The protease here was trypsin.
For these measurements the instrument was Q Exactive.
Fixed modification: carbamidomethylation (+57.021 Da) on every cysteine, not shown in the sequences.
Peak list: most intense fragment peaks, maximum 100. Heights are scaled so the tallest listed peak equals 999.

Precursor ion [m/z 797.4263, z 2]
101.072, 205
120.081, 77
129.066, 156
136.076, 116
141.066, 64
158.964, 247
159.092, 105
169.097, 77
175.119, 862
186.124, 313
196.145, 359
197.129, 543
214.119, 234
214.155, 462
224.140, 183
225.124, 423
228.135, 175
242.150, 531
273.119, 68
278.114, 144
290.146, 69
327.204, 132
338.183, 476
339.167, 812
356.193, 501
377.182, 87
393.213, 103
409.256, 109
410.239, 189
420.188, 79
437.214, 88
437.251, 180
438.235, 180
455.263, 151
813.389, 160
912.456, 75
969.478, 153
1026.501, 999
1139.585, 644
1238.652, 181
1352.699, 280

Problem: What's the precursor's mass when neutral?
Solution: That works out to 1592.838 Da: (m/z − 1.00728) × 2.

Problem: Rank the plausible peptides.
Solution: {"QLNVIGGVYNVFDR": "high"}

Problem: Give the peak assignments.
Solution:
175.119,y1
290.146,y2
437.214,y3
813.389,y6
912.456,y7
969.478,y8
1026.501,y9
1139.585,y10
1238.652,y11
1352.699,y12
242.150,b2
356.193,b3
455.263,b4
273.119,y2-NH3
420.188,y3-NH3
224.140,b2-H2O
225.124,b2-NH3
338.183,b3-H2O
339.167,b3-NH3
437.251,b4-H2O
438.235,b4-NH3
101.072,a1
214.155,a2
186.124,internal NV-CO
214.119,internal NV
228.135,internal LN
278.114,internal YN
327.204,internal LNV
377.182,internal VYN
120.081,F immonium
136.076,Y immonium

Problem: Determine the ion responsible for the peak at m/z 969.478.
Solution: The peak at m/z 969.478 is the ion y8, which here means the last 8 residues (GVYNVFDR), charge 1+.

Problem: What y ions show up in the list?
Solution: y1, y2, y3, y6, y7, y8, y9, y10, y11 and y12.

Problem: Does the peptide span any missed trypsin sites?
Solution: None.

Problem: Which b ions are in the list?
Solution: b2, b3 and b4.